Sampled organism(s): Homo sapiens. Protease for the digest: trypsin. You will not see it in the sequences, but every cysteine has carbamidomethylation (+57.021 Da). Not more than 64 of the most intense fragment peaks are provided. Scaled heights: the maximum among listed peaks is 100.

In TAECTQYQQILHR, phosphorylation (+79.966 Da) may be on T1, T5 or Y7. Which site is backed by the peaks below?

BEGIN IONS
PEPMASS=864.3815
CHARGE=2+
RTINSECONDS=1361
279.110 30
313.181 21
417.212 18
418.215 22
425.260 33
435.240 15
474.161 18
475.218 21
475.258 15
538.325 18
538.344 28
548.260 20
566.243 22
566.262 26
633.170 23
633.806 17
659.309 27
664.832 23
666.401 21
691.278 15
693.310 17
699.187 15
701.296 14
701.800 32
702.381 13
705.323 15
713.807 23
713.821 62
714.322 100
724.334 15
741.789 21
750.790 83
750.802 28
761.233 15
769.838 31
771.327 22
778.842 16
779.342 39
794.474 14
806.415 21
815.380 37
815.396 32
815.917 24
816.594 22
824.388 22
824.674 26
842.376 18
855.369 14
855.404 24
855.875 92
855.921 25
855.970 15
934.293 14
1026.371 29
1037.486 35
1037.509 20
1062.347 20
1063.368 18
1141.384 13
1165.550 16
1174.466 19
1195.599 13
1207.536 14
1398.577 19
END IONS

The ion evidence from b(6) at 691.278, y(7) at 1037.486 and y(8) at 1165.550 matches a modified Y7 and not a modification on T5. Localization to Y7 is in line with y(9)++ at 633.806, y(10)++ at 713.821 and y(7) at 1037.486; localization to T1 is not. The answer is Y7, corresponding to TAECTQY(ph)QQILHR.

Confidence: confident
Matched peaks:
y(3): 425.260
y(4): 538.344
y(5): 666.401
y(6): 794.474
y(7): 1037.486
y(8): 1165.550
y(9)++: 633.806
y(10)++: 713.821
b(6): 691.278
b(7): 934.293
b(8): 1062.347
y(11)-NH3++: 769.838
b(11)-H2O: 1398.577
p-H3PO4++: 815.396
p-H2O++: 855.369
p-NH3++: 855.875
int CTQY(ph): 633.170
y(10)++ M+1: 714.322